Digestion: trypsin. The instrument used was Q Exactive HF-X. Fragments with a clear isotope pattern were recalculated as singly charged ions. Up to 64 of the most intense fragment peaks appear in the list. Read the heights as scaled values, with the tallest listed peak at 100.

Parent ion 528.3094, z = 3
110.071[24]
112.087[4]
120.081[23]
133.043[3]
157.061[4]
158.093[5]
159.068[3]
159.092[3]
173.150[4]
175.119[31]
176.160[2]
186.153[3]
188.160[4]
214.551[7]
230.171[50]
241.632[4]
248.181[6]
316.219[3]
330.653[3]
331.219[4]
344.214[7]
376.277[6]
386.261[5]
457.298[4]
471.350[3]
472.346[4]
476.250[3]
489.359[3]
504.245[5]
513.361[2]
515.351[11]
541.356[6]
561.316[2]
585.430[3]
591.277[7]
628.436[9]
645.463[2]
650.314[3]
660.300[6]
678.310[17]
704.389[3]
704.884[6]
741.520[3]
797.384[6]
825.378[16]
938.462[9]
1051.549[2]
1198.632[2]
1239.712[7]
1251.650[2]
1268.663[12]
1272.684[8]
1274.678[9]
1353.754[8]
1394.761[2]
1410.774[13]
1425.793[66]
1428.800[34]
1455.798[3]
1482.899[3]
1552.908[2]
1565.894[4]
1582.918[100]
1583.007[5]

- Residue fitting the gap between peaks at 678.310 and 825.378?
  Subtraction gives 147.068, which matches the residue mass of phenylalanine (F) (147.068).

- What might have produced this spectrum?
  [TMT6plex]-NC[Carbamidomethyl]SSFLIK[TMT6plex]R - 99%

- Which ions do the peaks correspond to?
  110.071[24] n/a
112.087[4] imm(R-NH3)
120.081[23] imm(F)
133.043[3] imm(C(cam))
157.061[4] n/a
158.093[5] y1-NH3
159.068[3] n/a
159.092[3] n/a
173.150[4] n/a
175.119[31] y1
176.160[2] n/a
186.153[3] n/a
188.160[4] n/a
214.551[7] n/a
230.171[50] tag ion
241.632[4] n/a
248.181[6] n/a
316.219[3] a1
330.653[3] n/a
331.219[4] n/a
344.214[7] b1
376.277[6] n/a
386.261[5] n/a
457.298[4] n/a
471.350[3] n/a
472.346[4] n/a
476.250[3] a2
489.359[3] n/a
504.245[5] b2
513.361[2] n/a
515.351[11] y2-NH3
541.356[6] n/a
561.316[2] n/a
585.430[3] n/a
591.277[7] b3
628.436[9] y3-NH3
645.463[2] y3
650.314[3] a4
660.300[6] b4-H2O
678.310[17] b4
704.389[3] n/a
704.884[6] n/a
741.520[3] y4-NH3
797.384[6] a5
825.378[16] b5
938.462[9] b6
1051.549[2] b7
1198.632[2] n/a
1239.712[7] y8
1251.650[2] n/a
1268.663[12] n/a
1272.684[8] n/a
1274.678[9] n/a
1353.754[8] n/a
1394.761[2] n/a
1410.774[13] n/a
1425.793[66] n/a
1428.800[34] n/a
1455.798[3] n/a
1482.899[3] n/a
1552.908[2] n/a
1565.894[4] n/a
1582.918[100] prec
1583.007[5] n/a